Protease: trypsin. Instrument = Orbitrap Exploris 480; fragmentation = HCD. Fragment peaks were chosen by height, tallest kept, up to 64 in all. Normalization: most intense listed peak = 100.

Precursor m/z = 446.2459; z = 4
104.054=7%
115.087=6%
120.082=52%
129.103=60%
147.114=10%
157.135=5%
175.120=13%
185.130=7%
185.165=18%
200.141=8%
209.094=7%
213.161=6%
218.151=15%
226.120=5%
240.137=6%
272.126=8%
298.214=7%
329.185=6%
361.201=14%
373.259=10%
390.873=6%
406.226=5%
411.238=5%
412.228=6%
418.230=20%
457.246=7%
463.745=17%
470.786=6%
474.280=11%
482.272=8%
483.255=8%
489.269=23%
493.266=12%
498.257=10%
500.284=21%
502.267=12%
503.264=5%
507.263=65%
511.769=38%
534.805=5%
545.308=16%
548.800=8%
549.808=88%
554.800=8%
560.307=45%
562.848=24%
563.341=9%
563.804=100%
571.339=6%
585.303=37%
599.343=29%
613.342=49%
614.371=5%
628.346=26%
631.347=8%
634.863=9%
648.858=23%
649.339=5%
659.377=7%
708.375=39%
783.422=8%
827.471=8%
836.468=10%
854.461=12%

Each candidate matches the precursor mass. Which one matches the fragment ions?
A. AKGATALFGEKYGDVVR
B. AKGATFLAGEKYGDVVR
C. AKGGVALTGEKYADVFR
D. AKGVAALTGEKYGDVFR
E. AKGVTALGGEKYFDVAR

Chosen: A (AKGATALFGEKYGDVVR).

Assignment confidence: 99%
Ion assignments:
- y1, 175.120
- y3, 373.259
- y5, 545.308
- y6, 708.375
- y7, 836.468
- y8²⁺, 483.255
- y9²⁺, 511.769
- y10²⁺, 585.303
- b2, 200.141
- b6, 500.284
- y9-NH3²⁺, 503.264
- b3-NH3, 240.137
- b5-H2O, 411.238
- b5-NH3, 412.228
- b6-H2O, 482.272
- int GDV, 272.126
- imm(F), 120.082
Probable second peptide in the scan: RQGEALRDSIVAAAEAK, charge 4, m/z 447.00; its peaks: y1 147.114, y2 218.151, y4 418.230, y5 489.269, y6 560.307, y7 659.377